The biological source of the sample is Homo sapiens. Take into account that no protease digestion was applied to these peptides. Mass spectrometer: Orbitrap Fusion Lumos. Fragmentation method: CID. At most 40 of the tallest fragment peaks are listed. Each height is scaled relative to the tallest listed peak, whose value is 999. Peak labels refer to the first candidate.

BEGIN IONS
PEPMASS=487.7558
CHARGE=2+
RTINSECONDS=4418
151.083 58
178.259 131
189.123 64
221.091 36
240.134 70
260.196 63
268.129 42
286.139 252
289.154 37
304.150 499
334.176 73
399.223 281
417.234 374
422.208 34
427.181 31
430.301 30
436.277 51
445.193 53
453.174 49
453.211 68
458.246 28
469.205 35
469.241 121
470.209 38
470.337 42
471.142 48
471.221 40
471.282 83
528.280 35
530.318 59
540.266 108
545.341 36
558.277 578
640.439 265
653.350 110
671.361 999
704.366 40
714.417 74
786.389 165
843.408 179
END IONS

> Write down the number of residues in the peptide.
It contains 9 residues.

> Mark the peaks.
189.123 y2 | 286.139 y3-H2O | 304.150 y3 | 399.223 y4-H2O | 417.234 y4 | 427.181 b4-H2O | 445.193 b4 | 530.318 y5 | 540.266 b5-H2O | 558.277 b5 | 653.350 b6-H2O | 671.361 b6 | 786.389 b7 | 843.408 b8

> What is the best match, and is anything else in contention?
- EVSEIIDGL [0.99]

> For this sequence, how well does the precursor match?
The calculated m/z equals 487.7557; accordingly, the error equals +0.3 ppm.